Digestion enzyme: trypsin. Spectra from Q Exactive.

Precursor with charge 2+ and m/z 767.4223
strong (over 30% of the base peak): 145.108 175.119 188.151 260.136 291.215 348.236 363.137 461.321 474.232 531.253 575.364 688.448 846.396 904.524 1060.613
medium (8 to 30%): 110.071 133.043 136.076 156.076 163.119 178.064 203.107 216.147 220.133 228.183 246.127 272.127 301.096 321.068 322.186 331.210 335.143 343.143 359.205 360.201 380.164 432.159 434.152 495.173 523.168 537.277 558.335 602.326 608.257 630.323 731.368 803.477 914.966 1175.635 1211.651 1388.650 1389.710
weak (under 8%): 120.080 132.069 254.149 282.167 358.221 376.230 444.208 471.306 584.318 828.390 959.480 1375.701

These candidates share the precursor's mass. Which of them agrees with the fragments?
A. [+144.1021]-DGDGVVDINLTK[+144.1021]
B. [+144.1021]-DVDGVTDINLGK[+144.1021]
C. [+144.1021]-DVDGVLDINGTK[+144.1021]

Answer: B
Ion matches (b and y): 2 for A, 17 for B and 9 for C.

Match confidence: firm, 99%
Fragment annotation:
260.136	b1+
348.236	y2+
474.232	b3+
531.253	b4+
291.215	y1+
688.448	y5+
461.321	y3+
575.364	y4+
846.396	b7+
904.524	y7+
1060.613	y9+
145.108	cleaved tag
630.323	b5+
602.326	a5+
359.205	b2+
803.477	y6+
331.210	a2+
1175.635	y10+
558.335	y4-NH3+
731.368	b6+
828.390	b7-H2O+
444.208	internal TDIN
959.480	b8+